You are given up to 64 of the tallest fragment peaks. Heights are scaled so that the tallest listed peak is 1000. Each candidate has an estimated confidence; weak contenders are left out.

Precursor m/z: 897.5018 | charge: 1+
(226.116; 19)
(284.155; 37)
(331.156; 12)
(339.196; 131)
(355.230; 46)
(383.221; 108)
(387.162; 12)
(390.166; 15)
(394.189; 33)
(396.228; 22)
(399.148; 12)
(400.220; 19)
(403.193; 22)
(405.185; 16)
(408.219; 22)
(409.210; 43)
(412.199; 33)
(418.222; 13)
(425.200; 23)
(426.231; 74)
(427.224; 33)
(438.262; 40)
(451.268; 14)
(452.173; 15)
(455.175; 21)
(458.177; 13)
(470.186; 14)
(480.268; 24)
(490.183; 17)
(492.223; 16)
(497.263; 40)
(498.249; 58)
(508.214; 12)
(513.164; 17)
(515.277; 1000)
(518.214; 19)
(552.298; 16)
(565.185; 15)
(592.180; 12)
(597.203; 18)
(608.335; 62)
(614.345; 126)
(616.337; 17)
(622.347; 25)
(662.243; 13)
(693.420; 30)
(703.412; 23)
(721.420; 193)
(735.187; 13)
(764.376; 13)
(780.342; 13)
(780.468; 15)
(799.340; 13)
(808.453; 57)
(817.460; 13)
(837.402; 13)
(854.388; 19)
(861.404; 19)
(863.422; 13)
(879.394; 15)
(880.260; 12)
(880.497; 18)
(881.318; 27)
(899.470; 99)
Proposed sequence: SPVVPQISA
ID confidence: 99%
Chemical formula: C40H68N10O13 | Monoisotopic mass: 896.4967 Da | Mass error: -2.5 ppm | Matched intensity: 71% | Cleavages seen: 6 of 8 | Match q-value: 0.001 | Taxon: Homo sapiens | Measured neutral mass: 896.495 Da | Order not shown by the fragments: S1-V3
Peak identities: 226.116 [internal-PQ], 284.155 [b3], 339.196 [internal-PQI], 355.230 [a4], 383.221 [b4], 400.220 [y4-H2O], 418.222 [y4], 426.231 [internal-PQIS], 438.262 [internal-VPQI], 480.268 [b5], 497.263 [y5-H2O], 498.249 [y5-NH3], 515.277 [y5], 608.335 [b6], 614.345 [y6], 693.420 [a7], 703.412 [b7-H2O], 721.420 [b7], 808.453 [b8], 880.497 [p-NH3]

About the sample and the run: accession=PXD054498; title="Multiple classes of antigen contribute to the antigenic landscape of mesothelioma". Sample from Homo sapiens. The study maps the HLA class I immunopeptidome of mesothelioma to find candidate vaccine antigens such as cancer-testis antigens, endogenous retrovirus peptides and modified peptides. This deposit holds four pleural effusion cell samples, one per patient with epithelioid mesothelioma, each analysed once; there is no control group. Sample conditions: material: pleural effusion cells; clinical group: epithelioid malignant pleural mesothelioma; extract: HLA class I peptides (W6/32 immunoprecipitation). The workflow contained no protease digestion step. Data were collected on Bruker Daltonics timsTOF series.